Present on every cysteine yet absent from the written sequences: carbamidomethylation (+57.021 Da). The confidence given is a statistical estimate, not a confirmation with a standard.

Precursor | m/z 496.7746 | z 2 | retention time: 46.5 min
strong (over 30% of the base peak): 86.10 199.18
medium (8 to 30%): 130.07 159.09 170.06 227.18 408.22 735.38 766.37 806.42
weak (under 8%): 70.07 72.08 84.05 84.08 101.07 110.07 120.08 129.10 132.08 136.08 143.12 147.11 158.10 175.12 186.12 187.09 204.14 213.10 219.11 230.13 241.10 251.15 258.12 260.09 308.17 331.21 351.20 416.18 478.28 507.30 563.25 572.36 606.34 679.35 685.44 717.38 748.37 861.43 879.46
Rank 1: LLSGDVGFGK
P(correct): 0.99
Modified residues: none
Calculated mass: 991.5338 Da
Explained intensity: 60%
Bonds covered: 8 of 9
Order taken from the database: G4-D5
Peak identities: 72.08 (imm(V)), 84.08 (imm(K-NH3)), 86.10 (imm(L/I)), 120.08 (imm(F)), 129.10 (y1-H2O), 147.11 (y1), 186.12 (y2-H2O), 199.18 (a2), 204.14 (y2), 227.18 (b2), 260.09 (int SGD), 351.20 (y3), 408.22 (y4), 507.30 (y5), 679.35 (y7), 766.37 (y8), 879.46 (y9)

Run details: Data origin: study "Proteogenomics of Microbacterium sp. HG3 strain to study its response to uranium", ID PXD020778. Sample species: Microbacterium sp. The peptides come from proteins digested with trypsin. The measurements were made on Q Exactive HF.